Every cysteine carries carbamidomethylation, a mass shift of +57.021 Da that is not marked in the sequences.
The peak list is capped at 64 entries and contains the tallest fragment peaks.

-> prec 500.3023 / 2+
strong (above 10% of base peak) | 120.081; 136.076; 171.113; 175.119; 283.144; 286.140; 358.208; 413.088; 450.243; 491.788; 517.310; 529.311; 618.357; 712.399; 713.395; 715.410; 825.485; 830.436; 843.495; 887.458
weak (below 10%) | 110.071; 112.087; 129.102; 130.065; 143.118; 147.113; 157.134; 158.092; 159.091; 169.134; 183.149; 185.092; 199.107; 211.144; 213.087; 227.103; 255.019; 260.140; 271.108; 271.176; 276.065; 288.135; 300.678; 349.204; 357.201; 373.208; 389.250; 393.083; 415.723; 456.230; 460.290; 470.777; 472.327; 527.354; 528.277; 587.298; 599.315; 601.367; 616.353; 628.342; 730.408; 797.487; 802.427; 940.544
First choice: RLEEALIR (0.98)
Modifications: none
Mass error: +2.8 ppm
Bond coverage: 7 of 7
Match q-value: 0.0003
Precursor neutral mass: 998.590 Da
Stretches of unproven order: none
Annotation: {"112.087": "Imm-R-17", "158.092": "y1-17", "175.119": "y1", "271.176": "y2-17", "472.327": "y4", "491.788": "precursor-17^2", "528.277": "b4", "599.315": "b5", "601.367": "y5", "712.399": "b6", "730.408": "y6", "797.487": "a7", "825.485": "b7", "843.495": "y7"}

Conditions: Peptides were generated by digestion with trypsin. Mass spectrometer: Orbitrap Exploris 480. Fragmentation method: HCD.